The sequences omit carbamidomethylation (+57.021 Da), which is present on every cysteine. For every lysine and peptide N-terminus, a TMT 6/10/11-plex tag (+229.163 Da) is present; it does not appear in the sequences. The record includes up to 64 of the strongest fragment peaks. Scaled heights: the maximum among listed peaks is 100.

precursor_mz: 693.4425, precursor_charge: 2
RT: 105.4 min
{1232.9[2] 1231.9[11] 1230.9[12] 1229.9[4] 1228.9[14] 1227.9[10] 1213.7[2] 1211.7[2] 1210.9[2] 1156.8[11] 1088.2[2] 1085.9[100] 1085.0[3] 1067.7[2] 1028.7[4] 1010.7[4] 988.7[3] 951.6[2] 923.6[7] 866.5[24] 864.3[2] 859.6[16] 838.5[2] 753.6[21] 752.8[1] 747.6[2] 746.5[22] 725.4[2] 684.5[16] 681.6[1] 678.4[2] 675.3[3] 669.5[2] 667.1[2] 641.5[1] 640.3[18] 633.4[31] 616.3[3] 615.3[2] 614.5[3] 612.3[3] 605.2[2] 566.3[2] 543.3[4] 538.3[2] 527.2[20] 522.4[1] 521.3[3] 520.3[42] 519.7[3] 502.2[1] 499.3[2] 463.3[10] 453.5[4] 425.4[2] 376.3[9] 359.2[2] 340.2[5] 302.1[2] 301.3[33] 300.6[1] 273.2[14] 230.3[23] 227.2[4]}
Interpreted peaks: 376.3 (y1); 463.3 (y2); 520.3 (y3); 633.4 (y4); 746.5 (y5); 859.6 (y6); 988.7 (y7); 1085.9 (y8); 543.3 (y8++); 301.3 (b1); 527.2 (b3); 640.3 (b4); 753.6 (b5); 866.5 (b6); 923.6 (b7); 1010.7 (b8); 616.3 (y4-NH3); 1067.7 (y8-H2O); 273.2 (a1); 499.3 (a3); 684.5 (prec-H2O++); 521.3 (y3 M+1); 641.5 (b4 M+1); 747.6 (y5 M+1)
First choice: APEILLGSK - near certain
Chemical formula: C58[13C]8H114N12[15N]2O17 | Monoisotopic mass: 1384.8695 Da | Precursor error: +0.6 ppm | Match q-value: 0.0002 | Protein match: cyclin-dependent kinase (PAPYR_4366, A0ABQ8UK80) | Protein's organism: Paratrimastix pyriformis | Observed mass: 1384.870 Da

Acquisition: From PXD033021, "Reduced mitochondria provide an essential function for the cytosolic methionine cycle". The sample was taken from Paratrimastix pyriformis. Digestion enzyme: trypsin. Peptides were fragmented with CID and the spectra were recorded on Orbitrap Fusion. Fragments were measured at unit resolution, so match them within 0.5 m/z.